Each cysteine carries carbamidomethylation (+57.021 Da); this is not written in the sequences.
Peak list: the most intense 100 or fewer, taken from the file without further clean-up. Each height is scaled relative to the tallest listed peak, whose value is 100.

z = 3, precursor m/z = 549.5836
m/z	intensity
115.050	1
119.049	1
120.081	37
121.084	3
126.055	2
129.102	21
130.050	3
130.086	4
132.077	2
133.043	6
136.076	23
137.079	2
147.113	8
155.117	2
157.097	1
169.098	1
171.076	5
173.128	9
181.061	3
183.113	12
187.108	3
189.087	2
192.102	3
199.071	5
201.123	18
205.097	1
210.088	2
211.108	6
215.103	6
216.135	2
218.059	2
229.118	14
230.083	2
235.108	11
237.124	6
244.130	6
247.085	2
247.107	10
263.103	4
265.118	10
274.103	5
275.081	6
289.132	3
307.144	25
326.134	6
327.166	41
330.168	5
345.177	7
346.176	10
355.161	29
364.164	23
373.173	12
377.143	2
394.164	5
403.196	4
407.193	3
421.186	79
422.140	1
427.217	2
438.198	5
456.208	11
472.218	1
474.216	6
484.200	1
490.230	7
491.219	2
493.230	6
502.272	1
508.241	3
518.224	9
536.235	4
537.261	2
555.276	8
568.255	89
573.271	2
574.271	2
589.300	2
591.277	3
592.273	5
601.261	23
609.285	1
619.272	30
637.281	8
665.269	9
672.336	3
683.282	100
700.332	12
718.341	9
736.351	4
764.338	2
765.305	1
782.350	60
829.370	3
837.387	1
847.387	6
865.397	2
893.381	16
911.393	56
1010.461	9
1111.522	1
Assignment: ESGVYTVEVDFGGCK
Match confidence: 99%
Modified residues: only the fixed ones | Elemental formula: C71H107N17O26S | Monoisotopic mass: 1645.7294 Da | Mass error: -0.3 ppm | Matched intensity: 81% | Species: Flavobacterium johnsoniae | Measured neutral mass: 1645.729 Da | Residues the ladder does not order: E1-G3
Identified fragments: 115.050 internal GG, 120.081 imm. F, 121.084 imm. F 13C, 129.102 y1-H2O, 130.086 y1-NH3, 133.043 imm. C(cam), 136.076 imm. Y, 137.079 imm. Y 13C, 147.113 y1, 157.097 internal GV, 173.128 internal TV-CO, 183.113 internal TV-H2O, 187.108 internal VD-CO, 189.087 a2, 199.071 b2-H2O, 201.123 internal TV, 205.097 internal FG, 211.108 internal VE-H2O, 215.103 internal VD, 218.059 internal GC, 229.118 internal VE, 235.108 internal DF-CO, 237.124 internal YT-CO, 244.130 internal SGV, 247.107 internal YT-H2O, 263.103 internal DF, 265.118 internal YT, 274.103 b3, 275.081 internal GGC, 289.132 y2-H2O, 307.144 y2, 330.168 internal TVE, 345.177 a4, 355.161 b4-H2O, 364.164 y3, 373.173 b4, 377.143 internal DFGG, 407.193 internal SGVY, 421.186 y4, 493.230 internal YTVE, 508.241 a5, 518.224 b5-H2O, 536.235 b5, 568.255 y5, 609.285 a6, 619.272 b6-H2O, 637.281 b6, 665.269 y6-H2O, 683.282 y6, 718.341 b7-H2O, 736.351 b7, 764.338 y7-H2O, 782.350 y7, 847.387 b8-H2O, 865.397 b8, 893.381 y8-H2O, 911.393 y8, 1010.461 y9

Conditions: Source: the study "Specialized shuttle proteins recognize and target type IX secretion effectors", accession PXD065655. The sample was prepared from Flavobacterium johnsoniae. The study asks which PorP/SprF-like shuttle proteins recognize Type B C-terminal domains (CTDs) of type IX secretion substrates in Flavobacterium johnsoniae. Strains producing sfGFP fused to various CTDs, or periplasmic sfGFP as a control, were cross-linked and anti-GFP pull-downs were analysed by label-free quantitative proteomics, with three biological replicates each injected three times. Sample details: strain: CJ1827 (streptomycin-resistant derivative of ATCC 17061); material: cell lysate; medium: Casitone Yeast Extract (CYE); extract: anti-GFP co-immunoprecipitation after DSSO cross-linking. Peptides were produced with trypsin as the protease. Spectra from Q Exactive Plus. Charge deconvolution was applied to those fragments whose charge was readable.